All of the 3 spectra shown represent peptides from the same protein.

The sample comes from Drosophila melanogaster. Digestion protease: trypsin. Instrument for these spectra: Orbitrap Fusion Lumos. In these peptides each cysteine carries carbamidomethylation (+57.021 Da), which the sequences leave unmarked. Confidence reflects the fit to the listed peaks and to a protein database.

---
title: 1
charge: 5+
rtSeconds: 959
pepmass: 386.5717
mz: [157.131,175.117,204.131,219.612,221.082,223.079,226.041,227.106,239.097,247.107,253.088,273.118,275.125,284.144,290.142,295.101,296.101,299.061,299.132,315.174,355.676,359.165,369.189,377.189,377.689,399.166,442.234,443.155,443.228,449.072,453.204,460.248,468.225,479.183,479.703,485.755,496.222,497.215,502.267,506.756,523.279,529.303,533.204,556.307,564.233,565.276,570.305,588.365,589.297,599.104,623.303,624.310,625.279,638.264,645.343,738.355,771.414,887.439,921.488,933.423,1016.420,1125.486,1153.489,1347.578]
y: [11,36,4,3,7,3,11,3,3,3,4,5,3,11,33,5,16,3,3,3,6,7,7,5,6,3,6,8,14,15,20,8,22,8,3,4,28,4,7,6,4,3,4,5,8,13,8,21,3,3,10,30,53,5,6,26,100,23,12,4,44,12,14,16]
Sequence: SRDHELYDHHGEYDR
Est. probability: 99%
Marked peaks:
- 175.117: y1
- 290.142: y2
- 453.204: y3
- 227.106: y3^2
- 359.165: b3
- 496.222: b4
- 738.355: b6
- 1016.420: b8
- 1153.489: b9
- 1347.578: b11
- 273.118: y2-NH3
- 564.233: y4-H2O
- 468.225: a4

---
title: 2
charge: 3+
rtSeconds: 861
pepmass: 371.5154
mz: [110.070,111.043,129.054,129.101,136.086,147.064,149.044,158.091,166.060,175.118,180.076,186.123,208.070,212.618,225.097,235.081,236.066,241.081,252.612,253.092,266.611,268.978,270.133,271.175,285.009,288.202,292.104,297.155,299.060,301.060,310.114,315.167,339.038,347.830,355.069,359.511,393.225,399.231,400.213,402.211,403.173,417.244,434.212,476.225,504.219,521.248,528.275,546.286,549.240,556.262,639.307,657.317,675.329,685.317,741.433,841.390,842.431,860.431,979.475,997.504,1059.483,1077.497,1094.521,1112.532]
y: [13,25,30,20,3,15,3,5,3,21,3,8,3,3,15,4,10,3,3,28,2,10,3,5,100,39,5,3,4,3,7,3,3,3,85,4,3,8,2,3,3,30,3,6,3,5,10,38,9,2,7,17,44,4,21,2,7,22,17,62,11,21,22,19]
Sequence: DHGKEEELR
Est. probability: 99%
Marked peaks:
- 175.118: y1
- 288.202: y2
- 417.244: y3
- 546.286: y4
- 675.329: y5
- 402.211: y6^2
- 997.504: y8
- 253.092: b2
- 310.114: b3
- 158.091: y1-NH3
- 271.175: y2-NH3
- 399.231: y3-H2O
- 400.213: y3-NH3
- 528.275: y4-H2O
- 657.317: y5-H2O
- 842.431: y7-H2O
- 235.081: b2-H2O
- 292.104: b3-H2O
- 549.240: b5-H2O
- 225.097: a2
- 1112.532: p
- 186.123: int GK
- 297.155: int GKE-H2O
- 315.167: int GKE
- 110.070: imm H

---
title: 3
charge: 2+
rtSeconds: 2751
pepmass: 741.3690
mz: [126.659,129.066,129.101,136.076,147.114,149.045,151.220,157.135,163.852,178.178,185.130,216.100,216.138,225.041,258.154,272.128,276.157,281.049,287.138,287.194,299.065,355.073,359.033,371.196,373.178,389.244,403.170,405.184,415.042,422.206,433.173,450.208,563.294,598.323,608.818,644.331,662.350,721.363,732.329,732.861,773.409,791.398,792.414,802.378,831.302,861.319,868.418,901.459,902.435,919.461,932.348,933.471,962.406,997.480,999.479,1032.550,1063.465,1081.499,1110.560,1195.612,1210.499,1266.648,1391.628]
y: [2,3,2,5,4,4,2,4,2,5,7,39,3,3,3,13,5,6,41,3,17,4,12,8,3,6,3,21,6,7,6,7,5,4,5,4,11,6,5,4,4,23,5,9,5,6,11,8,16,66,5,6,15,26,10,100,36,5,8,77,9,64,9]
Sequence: TNAYLQECLLEK
Est. probability: 99%
Marked peaks:
- 147.114: y1
- 276.157: y2
- 389.244: y3
- 662.350: y5
- 791.398: y6
- 919.461: y7
- 1032.550: y8
- 1195.612: y9
- 1266.648: y10
- 216.100: b2
- 287.138: b3
- 450.208: b4
- 563.294: b5
- 901.459: y7-H2O
- 902.435: y7-NH3
- 433.173: b4-NH3
- 802.378: b7-H2O
- 962.406: b8-H2O
- 422.206: a4
- 732.861: p-NH3^2
- 371.196: int LQE
- 403.170: int ECL
- 136.076: imm Y

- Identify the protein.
  QKR58E-1 (qkr58E-1, O44435).

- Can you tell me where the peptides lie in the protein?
  TNAYLQECLLEK (58-69), DHGKEEELR (162-170), SRDHELYDHHGEYDR (289-303).

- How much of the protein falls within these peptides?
  The coverage comes to 36 of 396 residues, or 9%.